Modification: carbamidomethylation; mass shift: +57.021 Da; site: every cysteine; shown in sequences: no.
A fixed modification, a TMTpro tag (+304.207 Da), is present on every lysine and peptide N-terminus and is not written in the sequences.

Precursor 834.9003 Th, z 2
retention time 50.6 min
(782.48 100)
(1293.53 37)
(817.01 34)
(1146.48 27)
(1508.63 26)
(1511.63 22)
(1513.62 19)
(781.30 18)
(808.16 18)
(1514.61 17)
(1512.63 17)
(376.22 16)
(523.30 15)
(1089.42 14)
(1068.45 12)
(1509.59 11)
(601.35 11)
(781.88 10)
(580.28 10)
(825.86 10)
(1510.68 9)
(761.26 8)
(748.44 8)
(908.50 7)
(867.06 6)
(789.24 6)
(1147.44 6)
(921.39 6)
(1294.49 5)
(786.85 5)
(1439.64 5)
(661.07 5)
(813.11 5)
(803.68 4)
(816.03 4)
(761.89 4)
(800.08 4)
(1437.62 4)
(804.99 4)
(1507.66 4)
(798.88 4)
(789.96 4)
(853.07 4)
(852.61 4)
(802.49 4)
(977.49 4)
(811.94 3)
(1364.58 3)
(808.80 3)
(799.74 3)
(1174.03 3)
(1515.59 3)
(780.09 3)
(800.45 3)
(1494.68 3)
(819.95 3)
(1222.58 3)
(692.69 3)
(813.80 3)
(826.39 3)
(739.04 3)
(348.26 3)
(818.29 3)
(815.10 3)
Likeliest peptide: AFGPACCPGSQGR
Certainty: 0.99
Modified residues: only the fixed ones
Formula: C63[13C]7H110N20[15N]2O21S2
Bonds covered: 9 of 12
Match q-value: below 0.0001
Source protein: PPM-type phosphatase domain-containing protein (KY5_6288, A0A291QIH3)
Location: 121-133
Protein's organism: Streptomyces formicae
Observed mass: 1667.786 Da
Fragment annotation: 348.26 (a1), 376.22 (b1), 523.30 (b2), 580.28 (b3), 601.35 (y6), 748.44 (b5), 761.26 (y7), 825.86 (precursor-H2O(2+)), 908.50 (b6), 921.39 (y8), 1068.45 (b7), 1089.42 (y10), 1146.48 (y11), 1222.58 (b9), 1293.53 (y12), 1294.49 (y12+i), 1437.62 (b11), 1494.68 (b12)

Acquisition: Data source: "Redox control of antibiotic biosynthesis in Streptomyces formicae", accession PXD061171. The sample analysed here came from Streptomyces formicae. Cleavage enzyme: trypsin. The measurements used Orbitrap Eclipse as the mass spectrometer and CID for fragmentation. The fragment scans are low resolution (about ±0.5 m/z).